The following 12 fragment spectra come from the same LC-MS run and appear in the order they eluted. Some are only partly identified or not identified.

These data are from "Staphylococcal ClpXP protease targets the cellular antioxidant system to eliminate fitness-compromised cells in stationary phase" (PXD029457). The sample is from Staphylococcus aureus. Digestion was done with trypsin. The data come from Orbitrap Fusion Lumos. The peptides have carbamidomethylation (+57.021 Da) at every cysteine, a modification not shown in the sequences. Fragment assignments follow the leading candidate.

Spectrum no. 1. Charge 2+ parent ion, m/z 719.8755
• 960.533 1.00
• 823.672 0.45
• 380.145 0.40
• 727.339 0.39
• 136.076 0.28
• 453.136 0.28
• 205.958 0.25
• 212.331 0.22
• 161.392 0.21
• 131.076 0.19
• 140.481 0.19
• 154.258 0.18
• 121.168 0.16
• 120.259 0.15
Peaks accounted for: 136.076 immonium Y, 380.145 b3+, 960.533 y9+
Best hit: SEYVVEVQGTVTK
Estimated confidence: about even, 60%

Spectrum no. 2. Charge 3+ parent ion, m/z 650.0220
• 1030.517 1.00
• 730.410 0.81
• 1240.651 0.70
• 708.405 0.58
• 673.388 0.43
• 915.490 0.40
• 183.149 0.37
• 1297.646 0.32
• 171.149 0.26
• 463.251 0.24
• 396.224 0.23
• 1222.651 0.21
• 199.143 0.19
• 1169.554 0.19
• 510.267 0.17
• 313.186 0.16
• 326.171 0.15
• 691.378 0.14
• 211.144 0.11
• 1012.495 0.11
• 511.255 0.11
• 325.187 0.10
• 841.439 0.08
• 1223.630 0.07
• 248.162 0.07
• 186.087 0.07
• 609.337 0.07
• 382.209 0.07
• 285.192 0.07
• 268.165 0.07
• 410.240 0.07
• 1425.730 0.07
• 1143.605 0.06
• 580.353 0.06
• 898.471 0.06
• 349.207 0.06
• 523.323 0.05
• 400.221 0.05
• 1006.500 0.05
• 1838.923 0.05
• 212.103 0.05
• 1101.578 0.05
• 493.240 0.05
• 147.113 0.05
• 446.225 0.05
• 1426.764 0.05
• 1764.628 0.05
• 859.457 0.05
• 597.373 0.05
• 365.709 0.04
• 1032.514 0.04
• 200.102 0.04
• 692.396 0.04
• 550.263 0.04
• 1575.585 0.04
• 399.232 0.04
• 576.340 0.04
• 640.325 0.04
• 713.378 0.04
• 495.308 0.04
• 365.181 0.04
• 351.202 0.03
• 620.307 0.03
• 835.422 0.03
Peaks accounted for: 147.113 y1+, 171.149 a2+, 183.149 internal PL-CO, 186.087 internal GQ, 199.143 b2+, 211.144 internal PL, 212.103 internal NP, 248.162 y2+, 268.165 internal PLG, 285.192 a3+, 313.186 b3+, 325.187 internal NPL, 326.171 internal PID, 349.207 y3+, 365.709 y7++, 382.209 internal NPLG, 396.224 internal PLGQ, 410.240 b4+, 446.225 y4-NH3+, 463.251 y4+, 511.255 internal PIDGQ, 523.323 b5+, 576.340 y5+, 580.353 b6+, 673.388 y6+, 691.378 b7-NH3+, 708.405 b7+, 713.378 y14++, 730.410 y7+, 841.439 y8-NH3+, 898.471 y9-NH3+, 915.490 y9+, 1012.495 y10-H2O+, 1030.517 y10+, 1143.605 y11+, 1222.651 y12-H2O+, 1223.630 y12-NH3+, 1240.651 y12+, 1425.730 y14+
Best hit: VVNPLGQPIDGQGPINTTK
Estimated confidence: almost certain, 99%

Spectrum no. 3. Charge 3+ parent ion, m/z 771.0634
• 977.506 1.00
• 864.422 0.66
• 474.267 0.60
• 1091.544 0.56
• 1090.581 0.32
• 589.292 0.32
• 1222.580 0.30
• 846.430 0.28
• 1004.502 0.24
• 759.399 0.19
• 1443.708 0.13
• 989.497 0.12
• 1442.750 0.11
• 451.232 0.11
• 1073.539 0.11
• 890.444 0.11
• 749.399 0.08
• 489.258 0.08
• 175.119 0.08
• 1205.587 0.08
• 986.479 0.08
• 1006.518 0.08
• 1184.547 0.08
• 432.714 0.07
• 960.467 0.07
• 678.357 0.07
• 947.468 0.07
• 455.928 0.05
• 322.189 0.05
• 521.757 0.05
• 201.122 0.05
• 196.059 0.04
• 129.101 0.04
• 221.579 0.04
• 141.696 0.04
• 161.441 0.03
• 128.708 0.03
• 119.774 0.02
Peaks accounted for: 175.119 y1+, 322.189 b3+, 432.714 b8++, 451.232 b4+, 474.267 y4+, 489.258 b9++, 678.357 b6+, 749.399 b7+, 864.422 b8+, 960.467 b9-NH3+, 977.506 b9+, 986.479 y10-NH3+, 1004.502 b20++, 1073.539 y11-NH3+, 1090.581 b10+
Best hit: LAHEINADLIMSGTSGLNAVER
Estimated confidence: highly likely, 90%

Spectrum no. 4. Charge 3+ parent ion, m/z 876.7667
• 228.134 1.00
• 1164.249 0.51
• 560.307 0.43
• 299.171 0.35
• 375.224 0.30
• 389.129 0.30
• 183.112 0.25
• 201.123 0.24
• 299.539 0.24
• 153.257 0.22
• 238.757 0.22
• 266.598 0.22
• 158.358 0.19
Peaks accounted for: 183.112 internal TV-H2O, 201.123 internal TV, 228.134 b2+, 299.171 b3+, 375.224 y3+, 560.307 y5+
Best hit: LNATVEGTELEHQSLADM[Oxidation]IANLDK
Estimated confidence: about even, 60%

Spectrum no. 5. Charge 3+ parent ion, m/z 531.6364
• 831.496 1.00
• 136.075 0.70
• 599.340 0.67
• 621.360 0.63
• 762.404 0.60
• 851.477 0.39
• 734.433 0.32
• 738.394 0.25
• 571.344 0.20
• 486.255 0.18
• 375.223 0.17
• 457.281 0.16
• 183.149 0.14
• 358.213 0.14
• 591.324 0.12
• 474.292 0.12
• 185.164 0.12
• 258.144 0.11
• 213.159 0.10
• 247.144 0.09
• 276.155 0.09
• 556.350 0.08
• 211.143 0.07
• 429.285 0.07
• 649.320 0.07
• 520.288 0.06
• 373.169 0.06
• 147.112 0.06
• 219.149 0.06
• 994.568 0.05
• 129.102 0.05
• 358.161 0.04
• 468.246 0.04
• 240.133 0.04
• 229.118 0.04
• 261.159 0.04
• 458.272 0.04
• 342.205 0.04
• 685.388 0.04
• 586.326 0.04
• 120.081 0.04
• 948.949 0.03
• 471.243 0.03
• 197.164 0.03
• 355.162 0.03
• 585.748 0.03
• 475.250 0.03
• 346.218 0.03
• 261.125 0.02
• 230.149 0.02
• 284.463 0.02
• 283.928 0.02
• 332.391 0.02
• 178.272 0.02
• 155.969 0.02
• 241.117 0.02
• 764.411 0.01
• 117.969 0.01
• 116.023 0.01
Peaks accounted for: 120.081 immonium F, 129.102 y1-H2O+, 136.075 immonium Y, 147.112 y1+, 183.149 internal PI-CO, 211.143 internal PI, 219.149 internal FV-CO, 229.118 internal DL, 230.149 a2+, 240.133 b2-H2O+, 241.117 b2-NH3+, 247.144 internal FV, 258.144 b2+, 261.125 internal YP, 261.159 internal IF, 276.155 y2+, 342.205 internal DLI, 355.162 b3-H2O+, 358.161 internal EDL, 358.213 internal PIF, 373.169 b3+, 375.223 y3+, 457.281 internal PIFV, 468.246 b4-H2O+, 471.243 internal EDLI, 474.292 y4+, 486.255 b4+, 556.350 internal PIFVV, 571.344 a5+, 599.340 b5+, 621.360 y5+, 685.388 internal PIFVVE, 762.404 b6+, 831.496 y7+, 994.568 y8+
Best hit: KEDLIYPIFVVEK
Estimated confidence: almost certain, 99%

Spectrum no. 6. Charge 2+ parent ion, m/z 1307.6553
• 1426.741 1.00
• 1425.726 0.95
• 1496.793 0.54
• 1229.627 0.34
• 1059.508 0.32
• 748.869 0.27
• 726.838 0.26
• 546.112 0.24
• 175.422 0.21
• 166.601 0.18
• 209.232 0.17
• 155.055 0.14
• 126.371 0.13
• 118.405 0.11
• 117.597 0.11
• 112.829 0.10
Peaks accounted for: 1059.508 y13+, 1229.627 y15+, 1425.726 y17+, 1426.741 y17+ M+1, 1496.793 y18+
Best hit: AIEEEFGVTAAAPVAVAGAAGGADAAAEK
Estimated confidence: about even, 60%

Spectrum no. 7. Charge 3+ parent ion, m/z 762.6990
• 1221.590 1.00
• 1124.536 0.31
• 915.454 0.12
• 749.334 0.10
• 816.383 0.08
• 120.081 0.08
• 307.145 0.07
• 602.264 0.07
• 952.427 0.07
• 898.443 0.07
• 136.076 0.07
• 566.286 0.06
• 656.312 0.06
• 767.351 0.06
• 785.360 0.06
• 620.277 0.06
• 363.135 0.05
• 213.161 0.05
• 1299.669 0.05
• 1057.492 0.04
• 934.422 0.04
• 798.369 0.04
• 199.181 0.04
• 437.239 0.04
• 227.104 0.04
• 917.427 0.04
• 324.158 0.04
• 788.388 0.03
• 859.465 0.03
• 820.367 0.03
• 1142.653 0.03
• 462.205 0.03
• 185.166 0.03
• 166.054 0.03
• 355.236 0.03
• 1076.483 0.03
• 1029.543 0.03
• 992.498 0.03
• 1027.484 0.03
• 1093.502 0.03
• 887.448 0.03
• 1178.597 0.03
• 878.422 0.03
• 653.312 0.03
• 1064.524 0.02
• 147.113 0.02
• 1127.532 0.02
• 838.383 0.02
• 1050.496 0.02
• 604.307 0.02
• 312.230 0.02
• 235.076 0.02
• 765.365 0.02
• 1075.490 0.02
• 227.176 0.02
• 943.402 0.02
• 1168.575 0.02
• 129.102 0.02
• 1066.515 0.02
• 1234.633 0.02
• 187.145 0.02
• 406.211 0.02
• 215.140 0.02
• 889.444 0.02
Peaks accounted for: 120.081 immonium F, 129.102 y1-H2O+, 136.076 immonium Y, 147.113 y1+, 227.104 internal PE, 235.076 b2+, 307.145 y2+, 324.158 internal PPE, 363.135 b4+, 406.211 y3+, 437.239 internal IPPE, 462.205 b5+, 566.286 internal PPEIE, 602.264 b7-H2O+, 620.277 b7+, 656.312 y5+, 749.334 b8-H2O+, 767.351 b8+, 785.360 y6+, 820.367 b9-H2O+, 838.383 b9+, 898.443 y7+, 934.422 b10-H2O+, 952.427 b10+, 1027.484 y8+, 1124.536 y9+, 1221.590 y10+
Best hit: M[Oxidation]SGAVGTFANIPPEIESYVCK
Estimated confidence: almost certain, 99%

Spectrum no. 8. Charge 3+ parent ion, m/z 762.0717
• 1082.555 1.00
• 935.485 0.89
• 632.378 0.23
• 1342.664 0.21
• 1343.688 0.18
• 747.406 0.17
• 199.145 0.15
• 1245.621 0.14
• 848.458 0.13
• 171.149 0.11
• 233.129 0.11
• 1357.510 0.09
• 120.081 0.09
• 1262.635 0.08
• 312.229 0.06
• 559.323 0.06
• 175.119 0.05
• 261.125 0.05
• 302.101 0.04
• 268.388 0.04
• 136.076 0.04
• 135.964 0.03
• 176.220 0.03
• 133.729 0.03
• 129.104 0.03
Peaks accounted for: 120.081 immonium F, 136.076 immonium Y, 171.149 a2+, 175.119 y1+, 199.145 b2+, 233.129 internal PY-CO, 261.125 internal PY, 312.229 b3+, 632.378 y6+, 747.406 y7+, 848.458 y8+, 935.485 y9+, 1082.555 y10+, 1245.621 y11+, 1342.664 y12+
Best hit: VVIFAAGIGNPYFSTDTTAALR
Estimated confidence: highly likely, 90%

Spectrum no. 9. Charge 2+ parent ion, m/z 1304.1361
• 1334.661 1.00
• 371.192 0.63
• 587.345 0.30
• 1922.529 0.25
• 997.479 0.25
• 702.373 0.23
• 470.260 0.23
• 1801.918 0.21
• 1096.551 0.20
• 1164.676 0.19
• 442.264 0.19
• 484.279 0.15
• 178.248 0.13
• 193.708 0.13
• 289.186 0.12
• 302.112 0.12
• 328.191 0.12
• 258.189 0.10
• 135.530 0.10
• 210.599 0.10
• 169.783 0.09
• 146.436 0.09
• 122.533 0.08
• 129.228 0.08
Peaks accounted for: 289.186 y3+, 371.192 b4+, 442.264 a5+, 470.260 b5+, 587.345 y6+, 702.373 y7+, 997.479 b10-NH3+, 1334.661 y13+
Best hit: VGVDVISQSEGSDPAAVMYDAINAAK
Estimated confidence: about even, 60%

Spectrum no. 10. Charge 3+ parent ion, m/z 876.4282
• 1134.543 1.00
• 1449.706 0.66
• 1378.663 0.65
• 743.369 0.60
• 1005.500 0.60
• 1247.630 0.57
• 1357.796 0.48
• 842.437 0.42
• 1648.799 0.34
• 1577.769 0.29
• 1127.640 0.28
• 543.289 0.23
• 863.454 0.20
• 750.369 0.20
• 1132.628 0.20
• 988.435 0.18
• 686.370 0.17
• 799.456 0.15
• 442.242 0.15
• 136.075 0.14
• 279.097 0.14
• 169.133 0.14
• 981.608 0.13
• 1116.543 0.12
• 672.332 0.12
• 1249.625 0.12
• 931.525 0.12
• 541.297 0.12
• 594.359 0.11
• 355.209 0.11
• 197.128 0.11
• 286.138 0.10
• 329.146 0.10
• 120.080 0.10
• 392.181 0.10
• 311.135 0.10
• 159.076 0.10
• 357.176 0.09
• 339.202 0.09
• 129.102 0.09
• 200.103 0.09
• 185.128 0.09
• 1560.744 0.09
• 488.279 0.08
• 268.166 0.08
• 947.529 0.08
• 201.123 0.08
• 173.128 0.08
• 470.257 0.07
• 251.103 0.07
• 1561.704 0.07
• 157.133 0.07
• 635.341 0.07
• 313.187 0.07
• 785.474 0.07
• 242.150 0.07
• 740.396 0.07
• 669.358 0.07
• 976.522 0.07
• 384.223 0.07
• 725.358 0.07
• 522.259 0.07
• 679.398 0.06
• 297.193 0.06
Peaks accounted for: 129.102 y1-H2O+, 136.075 immonium Y, 157.133 internal LA-CO, 159.076 b2+, 185.128 internal LA, 200.103 internal AQ, 201.123 y2-NH3+, 242.150 internal GLA, 251.103 internal YD-CO, 279.097 internal YD, 313.187 internal LAQ, 329.146 b4-H2O+, 355.209 y3+, 357.176 internal DGLA, 384.223 internal ALAQ, 392.181 internal EYV, 442.242 y4+, 543.289 y5+, 672.332 y6+, 725.358 y13++, 743.369 y7+, 842.437 y8+, 1005.500 y9+, 1116.543 y10-H2O+, 1134.543 y10+, 1247.630 y11+, 1378.663 y12+, 1449.706 y13+, 1560.744 y14-NH3+, 1577.769 y14+, 1648.799 y15+
Best hit: GTSTYDGLALAQAMIEYVAETSHAK
Estimated confidence: almost certain, 99%
Another precursor seems to contribute: GLDSLLSIVQM[Oxidation]PGGIPVATTAIGAAGAK (3+), giving 286.138 b3+, 686.370 b7+, 799.456 b8+, 931.525 y11+, 1127.640 y13+

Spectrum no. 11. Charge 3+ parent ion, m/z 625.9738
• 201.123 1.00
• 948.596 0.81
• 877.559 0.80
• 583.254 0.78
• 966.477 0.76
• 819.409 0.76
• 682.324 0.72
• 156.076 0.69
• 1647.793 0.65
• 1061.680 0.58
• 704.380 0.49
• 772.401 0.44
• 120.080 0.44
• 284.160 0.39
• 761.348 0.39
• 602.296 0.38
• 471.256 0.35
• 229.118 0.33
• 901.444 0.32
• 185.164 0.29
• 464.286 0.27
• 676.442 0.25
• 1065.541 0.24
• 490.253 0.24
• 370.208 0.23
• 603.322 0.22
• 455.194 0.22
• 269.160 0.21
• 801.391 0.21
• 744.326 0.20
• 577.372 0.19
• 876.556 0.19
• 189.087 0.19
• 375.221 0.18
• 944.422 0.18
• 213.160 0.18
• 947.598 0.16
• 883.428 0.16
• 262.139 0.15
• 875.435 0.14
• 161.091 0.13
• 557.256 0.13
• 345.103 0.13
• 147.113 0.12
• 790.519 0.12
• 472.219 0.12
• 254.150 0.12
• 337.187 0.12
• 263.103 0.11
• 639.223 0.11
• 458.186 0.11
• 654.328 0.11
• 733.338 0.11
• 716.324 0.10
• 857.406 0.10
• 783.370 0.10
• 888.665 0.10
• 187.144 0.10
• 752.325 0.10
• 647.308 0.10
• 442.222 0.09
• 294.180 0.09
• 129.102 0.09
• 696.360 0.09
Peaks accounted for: 120.080 immonium F, 129.102 y1-H2O+, 147.113 y1+, 201.123 a2+, 229.118 b2+, 262.139 y2+, 375.221 y3+, 455.194 internal PPME, 490.253 y4+, 583.254 internal PPMEQ, 682.324 internal PPMEQV, 704.380 y6+, 801.391 y7-H2O+, 819.409 y7+, 966.477 y8+, 1065.541 y9+, 1647.793 y14+
Best hit: DLPPMEQVFDTLDLDK
Estimated confidence: almost certain, 99%
Another precursor seems to contribute: STLASLVLGLFK (2+), giving 189.087 b2+, 294.180 y2+, 464.286 y4+, 577.372 y5+, 676.442 y6+, 876.556 y8+, 947.598 y9+

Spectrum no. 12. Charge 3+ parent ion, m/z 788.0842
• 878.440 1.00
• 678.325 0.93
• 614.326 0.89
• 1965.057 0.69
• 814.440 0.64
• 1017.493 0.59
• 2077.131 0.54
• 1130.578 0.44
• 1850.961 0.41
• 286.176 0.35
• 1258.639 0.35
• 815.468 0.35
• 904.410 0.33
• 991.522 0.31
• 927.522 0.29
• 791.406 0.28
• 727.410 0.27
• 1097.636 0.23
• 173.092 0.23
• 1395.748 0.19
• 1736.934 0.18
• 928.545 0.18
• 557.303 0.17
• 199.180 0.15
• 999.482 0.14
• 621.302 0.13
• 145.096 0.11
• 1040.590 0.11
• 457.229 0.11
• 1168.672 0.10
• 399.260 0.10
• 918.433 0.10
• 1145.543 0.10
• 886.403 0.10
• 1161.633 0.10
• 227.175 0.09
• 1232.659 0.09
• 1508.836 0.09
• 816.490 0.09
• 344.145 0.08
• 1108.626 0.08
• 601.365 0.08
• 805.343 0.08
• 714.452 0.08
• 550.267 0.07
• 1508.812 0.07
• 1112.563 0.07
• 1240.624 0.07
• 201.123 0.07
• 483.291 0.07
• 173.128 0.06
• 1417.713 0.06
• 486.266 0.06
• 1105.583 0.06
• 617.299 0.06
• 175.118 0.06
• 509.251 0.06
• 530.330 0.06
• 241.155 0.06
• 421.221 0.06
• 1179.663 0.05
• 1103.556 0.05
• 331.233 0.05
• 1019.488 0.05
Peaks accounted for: 175.118 y1+, 421.221 y3+, 486.266 y4-CH4SO+, 550.267 y4+, 557.303 y5-CH4SO+, 614.326 y6-CH4SO+, 617.299 b6+, 621.302 y5+, 678.325 y6+, 727.410 y7-CH4SO+, 791.406 y7+, 814.440 y8-CH4SO+, 878.440 y8+, 886.403 b9-H2O+, 904.410 b9+, 927.522 y9-CH4SO+, 991.522 y9+, 999.482 b10-H2O+, 1017.493 b10+, 1097.636 y11-CH4SO+, 1112.563 b11-H2O+, 1130.578 b11+, 1161.633 y11+, 1168.672 y12-CH4SO+, 1232.659 y12+, 1240.624 b13-H2O+, 1258.639 b13+
Best hit: VSGEMLESALIAGLISIGAEVM[Oxidation]R
Estimated confidence: almost certain, 99%